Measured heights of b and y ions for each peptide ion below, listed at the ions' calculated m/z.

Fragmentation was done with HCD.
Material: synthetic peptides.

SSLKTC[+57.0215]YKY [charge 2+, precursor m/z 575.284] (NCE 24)
1. 175.071 <17> = b2
2. 182.081 <41> = y1
3. 288.155 <4> = b3
4. 310.176 <26> = y2
5. 416.250 <8> = b4
6. 420.700 <4> = b7^2
7. 431.710 <11> = y6^2
8. 473.239 <7> = y3
9. 484.747 <70> = b8^2
10. 488.252 <38> = y7^2
11. 517.298 <8> = b5
12. 531.768 <14> = y8^2
13. 633.270 <10> = y4
14. 677.329 <20> = b6
15. 734.318 <40> = y5
16. 840.392 <100> = b7
17. 862.413 <32> = y6
18. 968.487 <25> = b8
19. 975.497 <15> = y7

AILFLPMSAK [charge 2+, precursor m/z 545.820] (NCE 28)
1. 147.113 <1> = y1
2. 185.128 <91> = b2
3. 218.150 <1> = y2
4. 267.141 <1> = y5^2
5. 298.213 <36> = b3
6. 305.182 <6> = y3
7. 323.683 <3> = y6^2
8. 397.217 <1> = y7^2
9. 436.222 <2> = y4
10. 445.281 <15> = b4
11. 453.760 <17> = y8^2
12. 510.302 <1> = y9^2
13. 533.275 <95> = y5
14. 558.365 <3> = b5
15. 646.359 <71> = y6
16. 655.418 <1> = b6
17. 793.428 <97> = y7
18. 906.512 <100> = y8
19. 1019.596 <1> = y9

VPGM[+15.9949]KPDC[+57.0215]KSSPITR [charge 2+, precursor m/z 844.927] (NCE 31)
1. 175.119 <6> = y1
2. 197.128 <7> = b2
3. 254.150 <5> = b3
4. 401.185 <12> = b4
5. 486.303 <7> = y4
6. 529.280 <13> = b5
7. 573.336 <3> = y5
8. 644.838 <9> = y11^2
9. 660.367 <8> = y6
10. 718.355 <7> = y12^2
11. 741.360 <8> = b7
12. 746.866 <29> = y13^2
13. 795.392 <81> = y14^2
14. 948.493 <24> = y8
15. 1063.520 <3> = y9
16. 1160.573 <100> = y10
17. 1288.668 <8> = y11
18. 1492.725 <6> = y13

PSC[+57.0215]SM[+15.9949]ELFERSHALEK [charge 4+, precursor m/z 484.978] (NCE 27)
1. 147.113 <10> = y1
2. 185.092 <4> = b2
3. 276.155 <4> = y2
4. 280.828 <1> = y7^3
5. 299.171 <3> = y5^2
6. 345.123 <2> = b3
7. 372.865 <4> = y9^3
8. 389.239 <4> = y3
9. 410.559 <5> = y10^3
10. 420.738 <3> = y7^2
11. 432.155 <10> = b4
12. 453.574 <1> = y11^3
13. 460.277 <6> = y4
14. 485.259 <31> = y8^2
15. 493.211 <3> = b12^3
16. 502.585 <1> = y12^3
17. 516.891 <3> = b13^3
18. 531.596 <2> = y13^3
19. 554.585 <1> = b14^3
20. 558.793 <100> = y9^2
21. 579.190 <7> = b5
22. 584.940 <8> = y14^3
23. 597.599 <4> = b15^3
24. 613.950 <7> = y15^3
25. 615.336 <28> = y10^2
26. 670.784 <1> = b11^2
27. 679.857 <21> = y11^2
28. 708.233 <23> = b6
29. 739.314 <2> = b12^2
30. 753.375 <1> = y12^2
31. 796.891 <9> = y13^2
32. 821.317 <2> = b7

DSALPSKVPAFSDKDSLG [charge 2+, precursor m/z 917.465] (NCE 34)
1. 189.123 <4> = y2
2. 203.066 <25> = b2
3. 274.103 <100> = b3
4. 387.187 <22> = b4
5. 484.240 <4> = b5
6. 518.751 <2> = y10^2
7. 519.277 <21> = y5
8. 571.272 <1> = b6
9. 634.304 <9> = y6
10. 699.367 <3> = b7
11. 721.336 <14> = y7
12. 724.375 <10> = y14^2
13. 779.891 <6> = b15^2
14. 780.917 <2> = y15^2
15. 798.436 <36> = b8
16. 823.407 <4> = b16^2
17. 859.952 <1> = y17^2
18. 868.405 <9> = y8
19. 939.442 <4> = y9
20. 966.525 <3> = b10
21. 1036.495 <76> = y10
22. 1113.594 <2> = b11
23. 1135.563 <10> = y11
24. 1263.658 <2> = y12
25. 1315.653 <2> = b13
26. 1350.690 <4> = y13
27. 1447.743 <13> = y14

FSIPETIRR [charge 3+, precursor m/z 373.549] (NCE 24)
1. 175.119 <4> = y1
2. 235.108 <9> = b2
3. 273.180 <2> = y4^2
4. 337.701 <1> = y5^2
5. 386.227 <95> = y6^2
6. 442.769 <52> = y7^2
7. 445.245 <2> = b4
8. 486.285 <100> = y8^2
9. 771.447 <2> = y6

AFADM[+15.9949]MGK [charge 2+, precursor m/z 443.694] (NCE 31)
1. 147.113 <4> = y1
2. 204.134 <19> = y2
3. 219.113 <46> = b2
4. 290.150 <2> = b3
5. 334.641 <1> = y6^2
6. 335.175 <11> = y3
7. 405.177 <1> = b4
8. 408.175 <4> = y7^2
9. 482.210 <29> = y4
10. 597.237 <36> = y5
11. 668.274 <100> = y6
12. 815.343 <6> = y7

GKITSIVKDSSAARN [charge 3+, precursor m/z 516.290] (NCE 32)
1. 133.061 <5> = y1
2. 186.124 <84> = b2
3. 259.638 <1> = y5^2
4. 289.162 <2> = y2
5. 299.208 <26> = b3
6. 360.199 <7> = y3
7. 400.255 <5> = b4
8. 424.715 <25> = y8^2
9. 431.236 <12> = y4
10. 471.785 <6> = b9^2
11. 474.249 <20> = y9^2
12. 487.287 <4> = b5
13. 515.301 <1> = b10^2
14. 518.268 <17> = y5
15. 530.791 <10> = y10^2
16. 558.817 <4> = b11^2
17. 574.307 <34> = y11^2
18. 600.372 <9> = b6
19. 605.300 <37> = y6
20. 624.831 <100> = y12^2
21. 681.373 <95> = y13^2
22. 699.440 <6> = b7
23. 720.327 <65> = y7
24. 848.422 <39> = y8
25. 947.490 <19> = y9
26. 1060.575 <2> = y10
27. 1147.607 <4> = y11

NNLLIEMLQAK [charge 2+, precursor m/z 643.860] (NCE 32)
1. 147.113 <9> = y1
2. 218.150 <9> = y2
3. 229.093 <100> = b2
4. 342.177 <81> = b3
5. 346.208 <16> = y3
6. 455.261 <14> = b4
7. 459.293 <9> = y4
8. 529.818 <15> = y9^2
9. 568.345 <2> = b5
10. 590.333 <17> = y5
11. 719.376 <43> = y6
12. 832.460 <72> = y7
13. 945.544 <58> = y8
14. 1058.628 <20> = y9